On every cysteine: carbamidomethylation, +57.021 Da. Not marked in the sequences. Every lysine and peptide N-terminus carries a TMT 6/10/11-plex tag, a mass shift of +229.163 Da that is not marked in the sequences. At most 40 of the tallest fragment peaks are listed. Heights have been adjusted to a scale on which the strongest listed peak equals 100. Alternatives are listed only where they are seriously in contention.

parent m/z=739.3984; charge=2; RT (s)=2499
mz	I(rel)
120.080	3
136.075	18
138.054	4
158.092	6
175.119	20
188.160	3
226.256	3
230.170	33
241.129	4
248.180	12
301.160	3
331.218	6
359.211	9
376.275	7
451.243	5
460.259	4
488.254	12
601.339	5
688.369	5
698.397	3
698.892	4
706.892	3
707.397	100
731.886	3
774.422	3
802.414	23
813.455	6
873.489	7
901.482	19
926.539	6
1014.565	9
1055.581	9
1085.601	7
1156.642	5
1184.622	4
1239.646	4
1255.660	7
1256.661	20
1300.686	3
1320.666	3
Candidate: EELSNVLAAM[Oxidation]R
Probability: 0.99
Elemental formula: C59[13C]4H109N16[15N]O21S
Calculated monoisotopic mass: 1476.7809 Da
Bonds covered: 10 of 10
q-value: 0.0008
Taxon: Homo sapiens
Measured neutral mass: 1476.782 Da
Stretches of unproven order: none
What each peak is:
- 707.397: precursor-64(2+)
- 230.170: intact tag
- 802.414: b5
- 175.119: y1
- 901.482: b6
- 488.254: b2
- 1014.565: b7
- 359.211: b1
- 1055.581: y10-64
- 873.489: a6
- 1085.601: b8
- 926.539: y9-64
- 813.455: y8-64
- 331.218: a1
- 158.092: y1-17
- 601.339: b3
- 688.369: b4
- 1156.642: b9
- 460.259: a2
- 774.422: a5

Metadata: Sample: Homo sapiens. The sample: strain: SaOS-2; material: osteosarcoma cells; tmt mix: MST4 overexpression and empty vector control, three replicates each. Digestion enzyme: trypsin. Data were collected with HCD fragmentation on Orbitrap Fusion.